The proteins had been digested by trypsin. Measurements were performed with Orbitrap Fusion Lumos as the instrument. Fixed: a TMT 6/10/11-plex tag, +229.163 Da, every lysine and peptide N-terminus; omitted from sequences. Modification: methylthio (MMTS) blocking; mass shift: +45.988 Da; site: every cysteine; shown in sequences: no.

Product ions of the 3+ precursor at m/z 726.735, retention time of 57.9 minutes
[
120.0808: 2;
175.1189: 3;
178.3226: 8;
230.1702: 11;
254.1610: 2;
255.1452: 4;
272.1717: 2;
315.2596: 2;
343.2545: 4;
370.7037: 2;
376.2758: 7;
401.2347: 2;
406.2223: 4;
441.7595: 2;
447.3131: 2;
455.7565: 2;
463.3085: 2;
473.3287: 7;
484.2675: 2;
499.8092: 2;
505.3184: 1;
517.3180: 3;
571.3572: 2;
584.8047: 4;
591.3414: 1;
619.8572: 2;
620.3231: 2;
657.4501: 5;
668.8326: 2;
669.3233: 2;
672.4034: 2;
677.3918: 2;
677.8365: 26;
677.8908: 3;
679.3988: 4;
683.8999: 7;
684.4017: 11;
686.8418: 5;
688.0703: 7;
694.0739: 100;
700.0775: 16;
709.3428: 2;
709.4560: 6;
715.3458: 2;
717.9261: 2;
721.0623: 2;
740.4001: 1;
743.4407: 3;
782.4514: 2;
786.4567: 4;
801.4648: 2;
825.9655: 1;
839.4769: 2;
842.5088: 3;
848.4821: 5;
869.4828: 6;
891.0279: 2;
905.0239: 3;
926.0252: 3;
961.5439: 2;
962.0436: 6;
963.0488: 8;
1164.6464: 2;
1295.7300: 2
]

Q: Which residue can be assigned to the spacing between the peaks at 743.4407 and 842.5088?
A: The gap amounts to 99.0681; the matching residue is valine (V) at residue mass 99.0684.

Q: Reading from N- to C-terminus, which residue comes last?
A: Arginine, R.

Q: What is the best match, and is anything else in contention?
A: LSSPATLNS[Phospho]RVATVSLPR
ID confidence: 98%

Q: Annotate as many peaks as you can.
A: y1 175.12, intact tag 230.17, y2-18 254.16, y2-17 255.15, y2 272.17, a1 315.26, b1 343.25, y9^2 499.81, b3 517.32, y5 571.36, y11-98^2 591.34, b10-98^2 619.86, y6 672.40, precursor-98^3 694.07, precursor-17^3 721.06, y7 743.44, y15-98^2 782.45, b6 786.46, y16-98^2 825.97, y8 842.51, b15-98^2 848.48, y17-98^2 869.48, b16-98^2 905.02